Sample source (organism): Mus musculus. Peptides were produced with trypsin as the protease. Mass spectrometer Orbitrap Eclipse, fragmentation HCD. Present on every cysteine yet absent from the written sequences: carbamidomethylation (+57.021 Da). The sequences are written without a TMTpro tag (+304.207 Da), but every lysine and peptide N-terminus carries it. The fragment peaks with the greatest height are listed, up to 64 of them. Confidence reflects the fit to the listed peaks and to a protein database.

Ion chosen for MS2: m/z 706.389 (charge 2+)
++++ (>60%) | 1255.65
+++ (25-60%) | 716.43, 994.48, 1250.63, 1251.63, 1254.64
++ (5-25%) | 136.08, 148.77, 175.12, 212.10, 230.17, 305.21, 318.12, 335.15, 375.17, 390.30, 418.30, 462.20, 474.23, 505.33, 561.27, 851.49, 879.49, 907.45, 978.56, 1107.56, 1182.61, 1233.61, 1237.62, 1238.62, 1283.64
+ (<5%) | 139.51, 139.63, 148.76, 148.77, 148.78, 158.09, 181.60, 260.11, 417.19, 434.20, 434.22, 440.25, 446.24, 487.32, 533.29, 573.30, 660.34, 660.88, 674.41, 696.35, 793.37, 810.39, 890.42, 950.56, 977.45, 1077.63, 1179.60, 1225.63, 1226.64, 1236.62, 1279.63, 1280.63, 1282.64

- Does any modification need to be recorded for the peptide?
  None.

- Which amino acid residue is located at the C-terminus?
  Arginine, i.e. R.

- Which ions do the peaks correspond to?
  175.12: y1, 335.15: y2, 434.22: y3, 533.29: y4, 696.35: y5, 810.39: y6, 907.45: y7, 994.48: y8, 418.30: b1, 505.33: b2, 716.43: b4, 879.49: b5, 978.56: b6, 1077.63: b7, 158.09: y1-NH3, 318.12: y2-NH3, 417.19: y3-NH3, 793.37: y6-NH3, 890.42: y7-NH3, 977.45: y8-NH3, 487.32: b2-H2O, 390.30: a1, 851.49: a5, 950.56: a6, 375.17: internal-PNY, 462.20: internal-SPNY, 474.23: internal-PNYV, 573.30: internal-PNYVV, 136.08: immonium Y, 305.21: intact tag

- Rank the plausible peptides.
  LSPNYVVCR, very high, 99%